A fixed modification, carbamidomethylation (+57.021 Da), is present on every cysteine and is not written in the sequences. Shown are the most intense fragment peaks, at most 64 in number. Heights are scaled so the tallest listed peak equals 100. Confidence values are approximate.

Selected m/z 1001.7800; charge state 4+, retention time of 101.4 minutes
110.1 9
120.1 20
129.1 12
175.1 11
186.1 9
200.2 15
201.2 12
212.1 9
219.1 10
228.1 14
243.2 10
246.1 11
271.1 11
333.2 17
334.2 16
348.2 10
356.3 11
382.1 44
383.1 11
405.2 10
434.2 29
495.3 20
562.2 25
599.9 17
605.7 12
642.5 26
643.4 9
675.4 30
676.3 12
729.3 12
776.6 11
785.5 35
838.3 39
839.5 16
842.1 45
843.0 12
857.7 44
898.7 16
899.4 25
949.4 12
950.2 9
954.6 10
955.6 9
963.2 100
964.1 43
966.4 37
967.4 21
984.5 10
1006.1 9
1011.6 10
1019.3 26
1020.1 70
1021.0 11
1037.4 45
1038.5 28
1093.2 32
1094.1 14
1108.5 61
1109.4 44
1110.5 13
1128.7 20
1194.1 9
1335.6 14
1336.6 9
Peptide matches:
1) LMHIHENRPGVLTALNQIFAEQGVNIAAQYLQTSAR	0.99
Mods: none; Chemical formula: C176H283N53O52S; Error: +1.5 ppm; Precursor neutral mass: 4003.091 Da
Annotation: y1 = 175.1 | y2 = 246.1 | y3 = 333.2 | y4 = 434.2 | y5 = 562.2 | y6 = 675.4 | y7 = 838.3 | y8 = 966.4 | y9 = 1037.4 | y10 = 1108.5 | y12 = 1335.6 | b3 = 382.1 | b4 = 495.3 | b14++ = 785.5 | b15++ = 842.1 | b16++ = 899.4 | b17++ = 963.2 | b19++ = 1093.2 | b20++ = 1128.7 | b23+++ = 857.7 | y2-H2O = 228.1 | y8-NH3 = 949.4 | imm(H) = 110.1 | imm(F) = 120.1 | b3 isotope = 383.1 | y6 isotope = 676.3 | y7 isotope = 839.5 | y8-NH3 isotope = 950.2 | y8 isotope = 967.4 | y9 isotope = 1038.5 | y10 isotope = 1109.4 | y12 isotope = 1336.6

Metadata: Species of origin: Salmonella phage SPN3US. The sample: material: cells; medium: M9CA medium with glucose. Proteolysis was carried out with trypsin. Measured on Orbitrap Fusion Lumos. Expect fragment mass errors of up to 0.5 m/z.